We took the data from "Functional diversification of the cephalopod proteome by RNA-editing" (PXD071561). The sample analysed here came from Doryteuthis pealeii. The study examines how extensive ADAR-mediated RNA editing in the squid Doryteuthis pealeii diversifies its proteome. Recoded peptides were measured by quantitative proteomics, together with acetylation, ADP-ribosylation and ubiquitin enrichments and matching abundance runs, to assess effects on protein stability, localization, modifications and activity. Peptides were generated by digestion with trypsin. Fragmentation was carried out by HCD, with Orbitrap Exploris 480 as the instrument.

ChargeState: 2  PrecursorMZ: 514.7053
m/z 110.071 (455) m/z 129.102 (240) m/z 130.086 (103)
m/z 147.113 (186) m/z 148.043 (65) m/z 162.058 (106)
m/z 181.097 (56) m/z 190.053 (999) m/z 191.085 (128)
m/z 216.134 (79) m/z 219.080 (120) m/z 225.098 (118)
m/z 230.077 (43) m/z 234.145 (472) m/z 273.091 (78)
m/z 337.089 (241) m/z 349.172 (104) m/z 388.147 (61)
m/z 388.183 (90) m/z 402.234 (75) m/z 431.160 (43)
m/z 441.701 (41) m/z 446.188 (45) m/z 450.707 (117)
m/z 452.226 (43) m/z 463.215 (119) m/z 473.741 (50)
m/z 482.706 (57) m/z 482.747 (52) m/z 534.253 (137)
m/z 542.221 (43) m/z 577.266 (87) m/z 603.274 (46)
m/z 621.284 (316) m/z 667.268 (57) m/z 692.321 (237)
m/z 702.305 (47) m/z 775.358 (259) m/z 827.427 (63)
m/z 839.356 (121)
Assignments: 147.113 is y1 | 234.145 is y2 | 349.172 is y3 | 463.215 is y4 | 534.253 is y5 | 621.284 is y6 | 692.321 is y7 | 839.356 is y8 | 190.053 is b1 | 337.089 is b2 | 129.102 is y1-H2O | 130.086 is y1-NH3 | 216.134 is y2-H2O | 446.188 is y4-NH3 | 603.274 is y6-H2O | 775.358 is y8-CH4SO | 273.091 is b2-CH4SO | 431.160 is b4-CH4SO | 162.058 is a1 | 482.706 is precursor-CH4SO^2+ | 191.085 is int. M(+15.99)A-CO | 219.080 is int. M(+15.99)A | 230.077 is int. ND | 388.147 is int. SAND
Candidate peptides:
1. (+42.01)-M(+15.99)M(+15.99)ASANDSK | very high
Modified residues: acetylation on the N-terminus, oxidation on M1 and oxidation on M2
Molecular formula: C38H65N11O18S2
Calculated mass: 1027.3950 Da
Share of listed intensity explained: 75%
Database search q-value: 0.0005
Protein match: Rab3 (rab3, Q6BCV2)
Protein positions: 1-9
Precursor neutral mass: 1027.396 Da